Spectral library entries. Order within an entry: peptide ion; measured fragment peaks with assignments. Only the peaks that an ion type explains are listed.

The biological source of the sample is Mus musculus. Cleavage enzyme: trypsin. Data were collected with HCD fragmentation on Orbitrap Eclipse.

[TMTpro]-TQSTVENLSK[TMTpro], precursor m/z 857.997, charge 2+
305.214	54	cleaved tag
378.266	7	a1
406.262	64	b1
451.320	80	y1
506.326	9	a2
516.310	10	b2-H2O
534.320	38	b2
538.352	95	y2
593.358	13	a3
603.343	10	b3-H2O
621.352	36	b3
651.435	37	y3
694.405	9	a4
704.391	21	b4-H2O
722.400	61	b4
748.453	6	y4-NH3
765.479	79	y4
793.476	17	a5
803.459	18	b5-H2O
821.468	72	b5
848.990	21	precursor-H2O²⁺
849.482	28	precursor-NH3²⁺
876.509	13	y5-H2O
894.521	64	y5
922.518	12	a6
950.510	76	b6
993.588	35	y6
1036.558	13	a7
1064.553	100	b7
1094.635	31	y7
1149.645	20	a8
1177.637	67	b8
1181.668	34	y8
1246.660	10	b9-H2O
1264.669	37	b9
1292.702	14	y9-NH3
1309.723	26	y9
Certainty: 99%